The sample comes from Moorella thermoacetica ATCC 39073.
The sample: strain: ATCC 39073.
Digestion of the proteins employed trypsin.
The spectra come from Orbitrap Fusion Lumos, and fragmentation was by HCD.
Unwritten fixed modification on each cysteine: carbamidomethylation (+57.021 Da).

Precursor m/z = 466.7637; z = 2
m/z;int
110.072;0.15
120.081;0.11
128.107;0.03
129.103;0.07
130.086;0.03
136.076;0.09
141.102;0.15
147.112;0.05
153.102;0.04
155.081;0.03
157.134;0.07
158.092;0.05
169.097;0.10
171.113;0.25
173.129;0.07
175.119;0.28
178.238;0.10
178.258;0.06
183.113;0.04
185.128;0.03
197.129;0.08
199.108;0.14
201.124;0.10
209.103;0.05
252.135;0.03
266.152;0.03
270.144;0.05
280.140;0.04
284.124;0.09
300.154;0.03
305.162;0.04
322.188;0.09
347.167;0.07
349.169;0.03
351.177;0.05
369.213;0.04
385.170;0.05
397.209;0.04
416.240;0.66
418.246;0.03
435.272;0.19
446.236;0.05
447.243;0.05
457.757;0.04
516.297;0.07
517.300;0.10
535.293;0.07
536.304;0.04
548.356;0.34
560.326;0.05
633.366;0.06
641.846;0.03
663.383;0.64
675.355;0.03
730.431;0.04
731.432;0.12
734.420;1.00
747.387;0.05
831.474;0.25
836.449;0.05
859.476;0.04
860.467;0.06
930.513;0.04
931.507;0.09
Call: TPADILFR
ID confidence: 99%
PTMs: none | Calculated monoisotopic mass: 931.5127 Da | Matched intensity: 66% | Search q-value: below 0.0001 | Observed mass: 931.513 Da | Order taken from the database: none
Interpreted peaks:
mz,ion
120.08,imm(F)
141.10,PA-CO internal
158.09,y1-NH3+
169.10,PA internal
171.11,a2+
175.12,y1+
199.11,b2+
252.14,b3-H2O+
270.14,b3+
284.12,PAD internal
300.15,ADI internal
305.16,y2-NH3+
322.19,y2+
385.17,b4+
397.21,PADI internal
416.24,y7++
418.25,y3-NH3+
435.27,y3+
457.76,p-H2O++
548.36,y4+
663.38,y5+
734.42,y6+
831.47,y7+